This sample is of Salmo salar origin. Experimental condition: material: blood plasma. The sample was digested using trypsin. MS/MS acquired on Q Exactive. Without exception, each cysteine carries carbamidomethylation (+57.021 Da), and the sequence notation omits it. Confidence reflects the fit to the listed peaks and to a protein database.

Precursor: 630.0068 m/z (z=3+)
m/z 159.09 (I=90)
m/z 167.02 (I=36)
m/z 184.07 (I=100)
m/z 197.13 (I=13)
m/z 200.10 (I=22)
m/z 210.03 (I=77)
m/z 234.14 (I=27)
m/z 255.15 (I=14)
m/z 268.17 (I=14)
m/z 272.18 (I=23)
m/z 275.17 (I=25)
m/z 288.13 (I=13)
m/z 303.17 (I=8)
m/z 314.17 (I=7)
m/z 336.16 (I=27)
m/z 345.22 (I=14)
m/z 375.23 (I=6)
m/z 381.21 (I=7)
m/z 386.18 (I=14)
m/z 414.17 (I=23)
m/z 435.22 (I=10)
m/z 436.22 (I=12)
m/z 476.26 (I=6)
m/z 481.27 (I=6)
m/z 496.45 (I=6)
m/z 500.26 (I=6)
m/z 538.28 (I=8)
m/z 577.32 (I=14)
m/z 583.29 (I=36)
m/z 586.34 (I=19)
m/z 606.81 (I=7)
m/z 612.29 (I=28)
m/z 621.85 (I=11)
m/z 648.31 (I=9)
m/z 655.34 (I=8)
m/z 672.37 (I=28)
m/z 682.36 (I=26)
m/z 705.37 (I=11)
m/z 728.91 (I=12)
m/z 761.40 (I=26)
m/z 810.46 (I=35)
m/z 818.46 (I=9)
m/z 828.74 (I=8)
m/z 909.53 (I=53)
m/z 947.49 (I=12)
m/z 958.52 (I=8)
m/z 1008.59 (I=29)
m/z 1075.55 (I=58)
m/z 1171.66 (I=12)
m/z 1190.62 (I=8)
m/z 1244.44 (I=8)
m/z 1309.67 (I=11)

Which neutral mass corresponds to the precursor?
1886.999 Da, the result of (m/z minus 1.00728) times 3.

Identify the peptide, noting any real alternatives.
SGTWLTAYVVKVFAMSK (0.99)

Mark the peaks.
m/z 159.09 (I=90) immonium W
m/z 167.02 (I=36) n/a
m/z 184.07 (I=100) n/a
m/z 197.13 (I=13) n/a
m/z 200.10 (I=22) n/a
m/z 210.03 (I=77) n/a
m/z 234.14 (I=27) y2
m/z 255.15 (I=14) n/a
m/z 268.17 (I=14) n/a
m/z 272.18 (I=23) n/a
m/z 275.17 (I=25) n/a
m/z 288.13 (I=13) n/a
m/z 303.17 (I=8) n/a
m/z 314.17 (I=7) n/a
m/z 336.16 (I=27) int(TAY)
m/z 345.22 (I=14) n/a
m/z 375.23 (I=6) n/a
m/z 381.21 (I=7) n/a
m/z 386.18 (I=14) n/a
m/z 414.17 (I=23) b4-18
m/z 435.22 (I=10) int(TAYV)
m/z 436.22 (I=12) y4
m/z 476.26 (I=6) n/a
m/z 481.27 (I=6) n/a
m/z 496.45 (I=6) n/a
m/z 500.26 (I=6) n/a
m/z 538.28 (I=8) n/a
m/z 577.32 (I=14) y10-18^2
m/z 583.29 (I=36) y5
m/z 586.34 (I=19) y10^2
m/z 606.81 (I=7) n/a
m/z 612.29 (I=28) n/a
m/z 621.85 (I=11) y11^2
m/z 648.31 (I=9) n/a
m/z 655.34 (I=8) n/a
m/z 672.37 (I=28) y12^2
m/z 682.36 (I=26) y6
m/z 705.37 (I=11) n/a
m/z 728.91 (I=12) y13^2
m/z 761.40 (I=26) n/a
m/z 810.46 (I=35) y7
m/z 818.46 (I=9) n/a
m/z 828.74 (I=8) n/a
m/z 909.53 (I=53) y8
m/z 947.49 (I=12) n/a
m/z 958.52 (I=8) n/a
m/z 1008.59 (I=29) y9
m/z 1075.55 (I=58) n/a
m/z 1171.66 (I=12) y10
m/z 1190.62 (I=8) n/a
m/z 1244.44 (I=8) n/a
m/z 1309.67 (I=11) n/a

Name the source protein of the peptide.
Complement C3 isoform X1 (LOC106564830, A0A1S3L7F1), residues 1064 to 1080.

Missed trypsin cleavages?
Missed cleavages: 1; C-terminal to K11.